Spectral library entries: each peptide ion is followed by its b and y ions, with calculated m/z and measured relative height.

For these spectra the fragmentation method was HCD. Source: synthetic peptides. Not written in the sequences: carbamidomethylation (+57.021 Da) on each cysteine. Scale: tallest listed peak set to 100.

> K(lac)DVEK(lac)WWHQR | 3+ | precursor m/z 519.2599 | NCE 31
-----
175.119, 69 "y1"
220.622, 25 "y3(2+)"
303.178, 40 "y2"
313.662, 3 "y4(2+)"
316.150, 68 "b2"
406.701, 8 "y5(2+)"
415.219, 17 "b3"
440.236, 52 "y3"
506.759, 39 "y6(2+)"
544.261, 48 "b4"
571.281, 54 "y7(2+)"
620.815, 50 "y8(2+)"
626.316, 100 "y4"
678.328, 57 "y9(2+)"
744.377, 4 "b5"
812.395, 47 "y5"
930.457, 3 "b6"
1012.511, 5 "y6"
1141.554, 8 "y7"
-----

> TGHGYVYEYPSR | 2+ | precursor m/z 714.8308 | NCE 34
-----
159.076, 2 "b2"
175.119, 14 "y1"
262.151, 2 "y2"
296.135, 28 "b3"
353.157, 14 "b4"
359.204, 11 "y3"
457.224, 4 "y7(2+)"
516.220, 15 "b5"
522.267, 30 "y4"
615.289, 7 "b6"
635.796, 23 "y10(2+)"
651.310, 11 "y5"
778.352, 3 "b7"
814.373, 40 "y6"
907.394, 4 "b8"
913.441, 36 "y7"
1076.505, 33 "y8"
1133.526, 100 "y9"
1270.585, 2 "y10"
-----

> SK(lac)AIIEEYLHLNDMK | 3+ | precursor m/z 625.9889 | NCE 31
-----
147.113, 100 "y1"
278.153, 23 "y2"
288.155, 42 "b2"
359.193, 36 "b3"
379.187, 5 "y6(2+)"
393.180, 3 "y3"
435.729, 3 "y7(2+)"
472.277, 4 "b4"
507.223, 17 "y4"
517.260, 6 "y8(2+)"
581.782, 2 "y9(2+)"
585.361, 2 "b5"
620.307, 15 "y5"
646.303, 3 "y10(2+)"
702.845, 6 "y11(2+)"
757.366, 29 "y6"
759.387, 11 "y12(2+)"
794.906, 2 "y13(2+)"
843.446, 1 "b7"
870.450, 8 "y7"
1033.514, 6 "y8"
1162.556, 14 "y9"
1291.599, 11 "y10"
1404.683, 2 "y11"
-----

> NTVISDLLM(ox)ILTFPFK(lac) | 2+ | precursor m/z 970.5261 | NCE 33
-----
216.098, 5 "b2"
315.166, 5 "b3"
428.250, 5 "b4"
711.371, 20 "y5"
824.455, 10 "y6"
1003.513, 48 "b9"
1116.597, 57 "b10"
1229.681, 100 "b11"
-----

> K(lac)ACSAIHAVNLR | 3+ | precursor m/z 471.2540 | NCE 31
-----
175.119, 58 "y1"
272.160, 28 "b2"
288.203, 4 "y2"
355.209, 100 "y6(2+)"
402.246, 11 "y3"
411.751, 21 "y7(2+)"
432.191, 19 "b3"
490.785, 24 "y9(2+)"
501.314, 25 "y4"
519.223, 5 "b4"
572.352, 87 "y5"
590.260, 3 "b5"
709.410, 90 "y6"
822.494, 9 "y7"
893.532, 12 "y8"
980.564, 10 "y9"
-----